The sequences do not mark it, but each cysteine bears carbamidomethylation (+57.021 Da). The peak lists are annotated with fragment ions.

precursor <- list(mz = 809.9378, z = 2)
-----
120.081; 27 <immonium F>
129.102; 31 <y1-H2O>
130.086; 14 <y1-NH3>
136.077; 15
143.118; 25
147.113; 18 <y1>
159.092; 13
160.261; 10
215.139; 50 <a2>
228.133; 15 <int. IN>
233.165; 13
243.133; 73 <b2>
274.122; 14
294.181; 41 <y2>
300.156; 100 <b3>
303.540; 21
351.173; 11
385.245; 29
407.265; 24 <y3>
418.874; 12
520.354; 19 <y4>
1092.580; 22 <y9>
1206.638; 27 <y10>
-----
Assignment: IEGINSEENLLLFK (99%)
Modified residues: none
Formula: C73H119N17O24
Calculated mass: 1617.8614 Da
Precursor error: -0.2 ppm
Backbone bonds with an ion: 8 of 13
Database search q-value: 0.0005
Protein: Uncharacterized protein (H312_00289, A0A059F5M4)
Residues: 700-713

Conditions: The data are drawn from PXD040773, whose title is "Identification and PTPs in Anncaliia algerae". Derived from Anncaliia algerae. The sample: material: purified polar tubes from germinated spores; extract: sequential extract: 2.5% SDS, then 2.5% SDS with 100 mM DTT. The enzyme used for digestion was trypsin. The measurements used Q Exactive HF as the mass spectrometer and HCD for fragmentation.